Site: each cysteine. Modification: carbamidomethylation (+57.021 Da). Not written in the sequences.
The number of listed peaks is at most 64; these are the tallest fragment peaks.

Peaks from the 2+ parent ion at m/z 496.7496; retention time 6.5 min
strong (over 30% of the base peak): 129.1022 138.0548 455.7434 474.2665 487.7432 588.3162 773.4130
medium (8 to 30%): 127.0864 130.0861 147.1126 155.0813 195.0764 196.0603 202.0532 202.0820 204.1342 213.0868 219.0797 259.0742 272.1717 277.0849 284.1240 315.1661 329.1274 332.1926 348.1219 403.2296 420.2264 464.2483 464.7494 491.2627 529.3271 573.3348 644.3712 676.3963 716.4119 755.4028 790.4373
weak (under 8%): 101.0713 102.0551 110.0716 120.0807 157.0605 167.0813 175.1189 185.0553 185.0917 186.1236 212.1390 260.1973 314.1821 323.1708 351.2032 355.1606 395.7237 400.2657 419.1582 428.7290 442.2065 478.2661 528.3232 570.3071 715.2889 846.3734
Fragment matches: y1 (147.1126), y2 (260.1973), y3 (420.2264), y4 (491.2627), y5 (588.3162), y6 (716.4119), b2 (277.0849), y1-H2O (129.1022), y1-NH3 (130.0861), b2-CH4SO (213.0868), b2-H2O (259.0742), b6-H2O (715.2889), a1 (102.0551), parent-CH4SO++ (464.7494), parent-H2O++ (487.7432), internal PAC (329.1274)
Top candidate: EM(+15.99)KPACIK (confidence 0.99)
Modifications: oxidation on M2 | Formula: C41H73N11O13S2 | Monoisotopic mass: 991.4831 Da | Matched intensity: 36% | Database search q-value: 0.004 | Protein's organism: Homo sapiens | Neutral mass: 991.485 Da | Residues the ladder does not order: E1-M2

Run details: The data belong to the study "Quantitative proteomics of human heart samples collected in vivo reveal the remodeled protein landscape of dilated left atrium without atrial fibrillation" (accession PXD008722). The specimen is from Homo sapiens. Recorded for this sample: material: right atrium biopsy; clinical group: mitral valve regurgitation; fraction: 7. Digest: trypsin. For these measurements the instrument was Q Exactive and fragmentation was done by HCD.